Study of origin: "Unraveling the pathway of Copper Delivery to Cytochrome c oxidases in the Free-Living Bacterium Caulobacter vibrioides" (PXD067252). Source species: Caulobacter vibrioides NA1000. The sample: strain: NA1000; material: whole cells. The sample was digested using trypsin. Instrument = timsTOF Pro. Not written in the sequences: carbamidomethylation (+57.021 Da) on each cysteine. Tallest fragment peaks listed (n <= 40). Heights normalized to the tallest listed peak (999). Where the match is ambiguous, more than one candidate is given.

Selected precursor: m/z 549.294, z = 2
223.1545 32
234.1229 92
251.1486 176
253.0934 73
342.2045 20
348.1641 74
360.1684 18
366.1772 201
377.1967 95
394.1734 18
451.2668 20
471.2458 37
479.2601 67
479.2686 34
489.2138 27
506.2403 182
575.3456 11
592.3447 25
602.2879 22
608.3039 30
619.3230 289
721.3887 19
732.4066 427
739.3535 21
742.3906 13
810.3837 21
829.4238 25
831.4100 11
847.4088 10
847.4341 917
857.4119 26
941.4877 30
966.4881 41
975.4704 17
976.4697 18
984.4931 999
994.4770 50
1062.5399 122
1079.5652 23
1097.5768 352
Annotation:
y3: 377.1967
y4: 506.2403
y5: 619.3230
y6: 732.4066
y7: 847.4341
y8: 984.4931
b2: 251.1486
b3: 366.1772
b4: 479.2601
b5: 592.3447
b6: 721.3887
y3-NH3: 360.1684
y4-NH3: 489.2138
y7-H2O: 829.4238
y8-H2O: 966.4881
b3-H2O: 348.1641
a2: 223.1545
a4: 451.2668
precursor: 1097.5768
internal HD: 253.0934
internal DLI: 342.2045
internal DLIE: 471.2458
Peptide: LHDLIEMAR
Estimated confidence: 99%
Lower-ranked matches: -
Molecular formula: C47H80N14O14S
Cleavages seen: 6 of 8
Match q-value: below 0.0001
Protein: Arginine--tRNA ligase (argS, B8H4W0)
Residues: 413-421
Organism: Caulobacter vibrioides
Stretches of unproven order: M7-R9